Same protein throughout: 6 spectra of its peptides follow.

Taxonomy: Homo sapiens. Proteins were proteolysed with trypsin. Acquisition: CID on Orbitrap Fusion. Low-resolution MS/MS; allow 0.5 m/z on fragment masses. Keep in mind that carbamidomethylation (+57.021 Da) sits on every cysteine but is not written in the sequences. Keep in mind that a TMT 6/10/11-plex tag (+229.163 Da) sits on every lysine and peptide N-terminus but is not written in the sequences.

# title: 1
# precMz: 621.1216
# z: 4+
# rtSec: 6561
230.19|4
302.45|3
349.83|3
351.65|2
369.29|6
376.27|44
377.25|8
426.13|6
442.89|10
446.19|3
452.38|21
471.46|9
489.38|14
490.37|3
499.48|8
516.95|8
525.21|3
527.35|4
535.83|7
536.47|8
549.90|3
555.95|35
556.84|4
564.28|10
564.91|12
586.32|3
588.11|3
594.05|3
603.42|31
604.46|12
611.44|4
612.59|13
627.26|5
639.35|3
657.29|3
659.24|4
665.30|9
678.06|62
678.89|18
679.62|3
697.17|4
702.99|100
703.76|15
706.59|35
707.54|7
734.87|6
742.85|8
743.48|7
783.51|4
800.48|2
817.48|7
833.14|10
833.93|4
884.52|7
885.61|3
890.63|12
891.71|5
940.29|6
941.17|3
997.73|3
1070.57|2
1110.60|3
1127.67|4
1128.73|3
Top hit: GPQVSGELKGPGVDVNLK
Chance of being right: 99%
Fragment ions: 376.27 is y1 | 489.38 is y2 | 603.42 is y3 | 817.48 is y5 | 1070.57 is y8 | 1127.67 is y9 | 564.28 is y9++ | 611.44 is b4 | 884.52 is b7 | 442.89 is b7++ | 499.48 is b8++ | 678.06 is b9++ | 706.59 is b10++ | 783.51 is b12++ | 833.14 is b13++ | 890.63 is b14++ | 940.29 is b15++ | 471.46 is y2-H2O | 800.48 is y5-NH3 | 377.25 is y1 M+1 | 490.37 is y2 M+1 | 604.46 is y3 M+1 | 885.61 is b7 M+1 | 1128.73 is y9 M+1

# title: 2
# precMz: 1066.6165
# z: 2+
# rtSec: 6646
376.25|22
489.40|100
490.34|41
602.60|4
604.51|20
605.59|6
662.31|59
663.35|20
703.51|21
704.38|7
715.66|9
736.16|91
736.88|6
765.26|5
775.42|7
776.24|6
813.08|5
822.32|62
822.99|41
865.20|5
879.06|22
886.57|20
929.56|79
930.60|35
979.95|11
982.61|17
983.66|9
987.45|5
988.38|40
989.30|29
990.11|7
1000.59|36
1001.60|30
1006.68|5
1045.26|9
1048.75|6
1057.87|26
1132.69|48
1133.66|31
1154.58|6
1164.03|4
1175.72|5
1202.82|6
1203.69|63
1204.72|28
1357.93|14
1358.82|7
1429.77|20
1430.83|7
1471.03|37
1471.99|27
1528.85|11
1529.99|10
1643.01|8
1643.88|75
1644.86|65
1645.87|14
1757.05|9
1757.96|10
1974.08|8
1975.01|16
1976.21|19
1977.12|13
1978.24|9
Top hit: MEGDLKAPEVDIK
Chance of being right: 99%
Fragment ions: 376.25 is y1 | 489.40 is y2 | 604.51 is y3 | 703.51 is y4 | 929.56 is y6 | 1000.59 is y7 | 1357.93 is y8 | 1471.03 is y9 | 736.16 is y9++ | 1643.01 is y11 | 886.57 is y12++ | 662.31 is b4 | 775.42 is b5 | 1132.69 is b6 | 1203.69 is b7 | 602.60 is b7++ | 1429.77 is b9 | 715.66 is b9++ | 1528.85 is b10 | 1643.88 is b11 | 1757.05 is b12 | 879.06 is b12++ | 982.61 is y7-H2O | 813.08 is y11-H2O++ | 1175.72 is a7 | 822.32 is y11++ or b11++ | 1057.87 is parent-H2O++ | 605.59 is y3 M+1 | 663.35 is b4 M+1 | 704.38 is y4 M+1 | 930.60 is y6 M+1 | 983.66 is y7-H2O M+1 | 1133.66 is b6 M+1 | 1204.72 is b7 M+1 | 1358.82 is y8 M+1 | 1430.83 is b9 M+1 | 1471.99 is y9 M+1 | 1529.99 is b10 M+1 | 1644.86 is b11 M+1 | 1757.96 is b12 M+1

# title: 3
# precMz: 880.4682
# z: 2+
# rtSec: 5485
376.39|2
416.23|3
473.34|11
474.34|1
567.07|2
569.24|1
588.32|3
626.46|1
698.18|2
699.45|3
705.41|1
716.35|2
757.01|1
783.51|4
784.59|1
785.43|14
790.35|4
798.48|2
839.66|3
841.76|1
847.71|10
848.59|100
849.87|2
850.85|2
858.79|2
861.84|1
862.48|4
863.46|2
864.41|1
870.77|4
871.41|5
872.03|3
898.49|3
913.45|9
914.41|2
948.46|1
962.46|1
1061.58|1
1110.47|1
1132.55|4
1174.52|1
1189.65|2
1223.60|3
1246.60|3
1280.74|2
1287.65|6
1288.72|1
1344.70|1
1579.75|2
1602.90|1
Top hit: GEGPEVDM[Oxidation]NLPK
Chance of being right: 99%
Fragment ions: 847.71 is y5 | 416.23 is b2 | 699.45 is b5 | 798.48 is b6 | 913.45 is b7 | 1174.52 is b9 | 473.34 is b3 or y2 | 871.41 is parent-H2O++ | 914.41 is b7 M+1

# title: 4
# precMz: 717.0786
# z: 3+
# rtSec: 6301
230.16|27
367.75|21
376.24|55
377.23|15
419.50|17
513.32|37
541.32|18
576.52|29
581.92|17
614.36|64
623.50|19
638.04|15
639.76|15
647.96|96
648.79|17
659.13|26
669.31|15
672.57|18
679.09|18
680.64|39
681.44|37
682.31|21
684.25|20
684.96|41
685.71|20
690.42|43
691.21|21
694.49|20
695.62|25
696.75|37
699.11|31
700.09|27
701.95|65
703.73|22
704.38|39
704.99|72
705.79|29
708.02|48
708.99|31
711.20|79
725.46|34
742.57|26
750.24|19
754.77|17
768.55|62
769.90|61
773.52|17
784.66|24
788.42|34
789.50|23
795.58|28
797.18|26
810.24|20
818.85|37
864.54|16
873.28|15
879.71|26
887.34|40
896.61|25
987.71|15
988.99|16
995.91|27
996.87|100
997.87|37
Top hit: FKMPSMNIQTHK
Chance of being right: 99%
Fragment ions: 376.24 is y1 | 513.32 is y2 | 614.36 is y3 | 742.57 is y4 | 647.96 is b7++ | 704.38 is b8++ | 768.55 is b9++ | 818.85 is b10++ | 581.92 is b6-H2O++ | 695.62 is b8-H2O++ | 367.75 is b2++ or y7+++ | 887.34 is y11++ or b11++ | 711.20 is parent-H2O+++

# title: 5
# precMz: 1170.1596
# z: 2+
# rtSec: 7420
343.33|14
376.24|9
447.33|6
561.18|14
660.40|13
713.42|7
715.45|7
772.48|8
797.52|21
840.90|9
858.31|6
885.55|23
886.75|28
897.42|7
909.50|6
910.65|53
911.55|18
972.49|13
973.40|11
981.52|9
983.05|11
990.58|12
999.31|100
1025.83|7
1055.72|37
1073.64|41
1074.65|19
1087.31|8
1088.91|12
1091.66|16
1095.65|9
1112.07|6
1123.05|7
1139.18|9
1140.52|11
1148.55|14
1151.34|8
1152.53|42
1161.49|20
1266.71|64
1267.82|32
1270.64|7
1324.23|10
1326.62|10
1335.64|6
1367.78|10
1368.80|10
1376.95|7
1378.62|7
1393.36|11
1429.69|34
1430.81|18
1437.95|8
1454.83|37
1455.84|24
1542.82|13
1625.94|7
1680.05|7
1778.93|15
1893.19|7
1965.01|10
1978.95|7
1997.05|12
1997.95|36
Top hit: LPQFGISTPGSDLHVNAK
Chance of being right: 99%
Fragment ions: 376.24 is y1 | 447.33 is y2 | 561.18 is y3 | 660.40 is y4 | 797.52 is y5 | 910.65 is y6 | 1266.71 is y10 | 1367.78 is y11 | 1454.83 is y12 | 886.75 is y15++ | 1997.05 is y17 | 999.31 is y17++ | 343.33 is b1 | 715.45 is b4 | 772.48 is b5 | 885.55 is b6 | 972.49 is b7 | 1073.64 is b8 | 1429.69 is b12 | 1542.82 is b13 | 1680.05 is b14 | 1778.93 is b15 | 1893.19 is b16 | 1095.65 is y8-NH3 | 1978.95 is y17-H2O | 1055.72 is b8-H2O | 1161.49 is parent-H2O++ | 911.55 is y6 M+1 | 1074.65 is b8 M+1 | 1267.82 is y10 M+1 | 1368.80 is y11 M+1 | 1430.81 is b12 M+1 | 1455.84 is y12 M+1

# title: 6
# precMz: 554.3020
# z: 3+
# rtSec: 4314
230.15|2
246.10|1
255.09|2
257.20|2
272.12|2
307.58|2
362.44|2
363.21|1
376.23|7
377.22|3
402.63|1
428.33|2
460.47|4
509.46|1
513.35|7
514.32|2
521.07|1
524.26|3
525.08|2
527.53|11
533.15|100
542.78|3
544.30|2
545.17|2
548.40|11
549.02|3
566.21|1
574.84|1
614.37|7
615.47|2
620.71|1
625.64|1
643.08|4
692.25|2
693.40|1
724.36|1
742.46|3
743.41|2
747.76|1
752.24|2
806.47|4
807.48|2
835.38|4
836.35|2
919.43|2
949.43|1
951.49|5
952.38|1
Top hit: M[Oxidation]PSMNIQTHK
Chance of being right: 90%
Also possible: MPSM[Oxidation]NIQTHK - 10%
Too few site-determining ions to place the modification firmly.
Fragment ions for the leading candidate: 376.23 is y1 | 513.35 is y2 | 257.20 is y2++ | 614.37 is y3 | 742.46 is y4 | 428.33 is y5++ | 377.22 is b1 | 806.47 is b5 | 919.43 is b6 | 460.47 is b6++ | 524.26 is b7++ | 533.15 is a3 | 548.40 is parent-H2O+++ | 514.32 is y2 M+1 | 615.47 is y3 M+1 | 743.41 is y4 M+1 | 807.48 is b5 M+1

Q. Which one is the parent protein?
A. Neuroblast differentiation-associated protein AHNAK (AHNAK, Q09666).